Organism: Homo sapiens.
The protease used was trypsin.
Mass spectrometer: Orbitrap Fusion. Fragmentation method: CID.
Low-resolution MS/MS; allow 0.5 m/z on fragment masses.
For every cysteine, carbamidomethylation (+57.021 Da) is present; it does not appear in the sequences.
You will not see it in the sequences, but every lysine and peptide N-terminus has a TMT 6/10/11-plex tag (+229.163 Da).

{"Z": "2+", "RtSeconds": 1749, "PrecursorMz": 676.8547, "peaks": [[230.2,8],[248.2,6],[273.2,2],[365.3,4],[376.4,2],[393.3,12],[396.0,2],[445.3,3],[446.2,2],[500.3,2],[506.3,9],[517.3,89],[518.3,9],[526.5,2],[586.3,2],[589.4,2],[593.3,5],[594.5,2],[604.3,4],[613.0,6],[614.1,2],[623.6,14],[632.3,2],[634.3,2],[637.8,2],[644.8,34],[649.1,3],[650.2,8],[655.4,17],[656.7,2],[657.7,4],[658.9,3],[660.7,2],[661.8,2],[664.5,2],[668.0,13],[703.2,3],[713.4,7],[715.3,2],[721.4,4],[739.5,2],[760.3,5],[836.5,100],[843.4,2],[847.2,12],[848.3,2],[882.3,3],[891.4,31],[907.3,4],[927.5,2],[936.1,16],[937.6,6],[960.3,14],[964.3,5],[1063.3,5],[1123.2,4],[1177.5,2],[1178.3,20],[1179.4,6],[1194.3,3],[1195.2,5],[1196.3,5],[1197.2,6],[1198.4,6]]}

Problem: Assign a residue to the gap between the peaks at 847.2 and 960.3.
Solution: Gap of 113.1 observed, consistent with residue mass 113.1 for leucine or isoleucine (L/I).

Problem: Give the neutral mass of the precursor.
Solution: In daltons, 1351.695, from (m/z − 1.00728) × 2.

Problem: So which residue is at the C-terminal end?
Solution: R (arginine).

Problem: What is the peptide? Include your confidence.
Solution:
1) YLSGADAGVDR, 99%

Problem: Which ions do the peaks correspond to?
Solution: a1 (365.3); b1 (393.3); b2 (506.3); y5 (517.3); y5+i (518.3); b3 (593.3); b3+i (594.5); b4 (650.2); p-H2O(2+) (668.0); b5 (721.4); y8 (760.3); b6 (836.5); y9 (847.2); y9+i (848.3); b7 (907.3); y10 (960.3); b8 (964.3); b9 (1063.3); b10 (1178.3); b10+i (1179.4)

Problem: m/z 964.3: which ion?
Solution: The ion b8 gives the peak at m/z 964.3; it corresponds to the first 8 residues (YLSGADAG), charge 1+.

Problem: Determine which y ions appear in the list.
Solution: y5, y8, y9 and y10.

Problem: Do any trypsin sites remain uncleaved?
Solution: The peptide contains none.